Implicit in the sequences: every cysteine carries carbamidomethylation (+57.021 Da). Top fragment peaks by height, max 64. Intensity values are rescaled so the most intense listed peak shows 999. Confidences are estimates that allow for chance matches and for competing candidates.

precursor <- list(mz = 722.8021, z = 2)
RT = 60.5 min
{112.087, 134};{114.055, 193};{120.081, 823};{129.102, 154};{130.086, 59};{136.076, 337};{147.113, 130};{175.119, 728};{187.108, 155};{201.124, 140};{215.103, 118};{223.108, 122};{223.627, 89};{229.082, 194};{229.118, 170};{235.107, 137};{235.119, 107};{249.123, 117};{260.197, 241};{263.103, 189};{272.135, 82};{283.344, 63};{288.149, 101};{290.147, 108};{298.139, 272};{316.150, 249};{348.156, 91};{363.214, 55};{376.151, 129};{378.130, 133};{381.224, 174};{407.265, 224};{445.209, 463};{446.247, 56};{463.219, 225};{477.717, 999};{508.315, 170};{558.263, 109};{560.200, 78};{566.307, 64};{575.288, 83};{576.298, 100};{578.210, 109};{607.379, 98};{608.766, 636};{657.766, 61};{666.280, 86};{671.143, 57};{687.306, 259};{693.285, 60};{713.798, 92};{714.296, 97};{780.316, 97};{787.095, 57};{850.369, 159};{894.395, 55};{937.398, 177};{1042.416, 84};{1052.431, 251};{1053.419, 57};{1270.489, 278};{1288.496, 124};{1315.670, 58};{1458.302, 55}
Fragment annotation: {"112.087": "R-NH3 immonium", "114.055": "b(1)", "120.081": "F immonium", "136.076": "Y immonium", "175.119": "y(1)", "229.082": "b(2)", "235.107": "DF-CO internal", "263.103": "DF internal", "272.135": "y(2)-H2O", "290.147": "y(2)", "348.156": "a(3)", "376.151": "b(3)", "378.130": "DFD internal", "446.247": "y(3)", "477.717": "y(7)++", "558.263": "y(4)-NH3", "560.200": "b(5)-H2O", "575.288": "y(4)", "578.210": "b(5)", "608.766": "y(9)++", "657.766": "y(10)-NH3++", "666.280": "y(10)++", "687.306": "y(5)-NH3", "713.798": "precursor-H2O++", "714.296": "precursor-NH3++", "850.369": "y(6)-NH3", "937.398": "y(7)-NH3", "1052.431": "y(8)-NH3", "1270.489": "b(10)"}
Call: [Acetyl]-ADFDSYEERDR [confident, 99%]
Modified residues: acetylation on the N-terminus
Chemical formula: C60H85N17O25
Calculated mass: 1443.5903 Da
Intensity explained: 60%
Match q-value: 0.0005
Order taken from the database: Y6-E7

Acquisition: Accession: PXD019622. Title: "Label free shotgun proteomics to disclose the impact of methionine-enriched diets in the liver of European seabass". Material from Dicentrarchus labrax was analysed. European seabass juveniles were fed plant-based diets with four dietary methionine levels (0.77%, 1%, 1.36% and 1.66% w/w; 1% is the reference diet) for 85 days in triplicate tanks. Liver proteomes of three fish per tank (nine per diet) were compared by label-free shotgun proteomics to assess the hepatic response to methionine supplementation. Sample conditions: material: liver; time: 85 days of feeding. Digestion protease: trypsin. Instrument used: Q Exactive.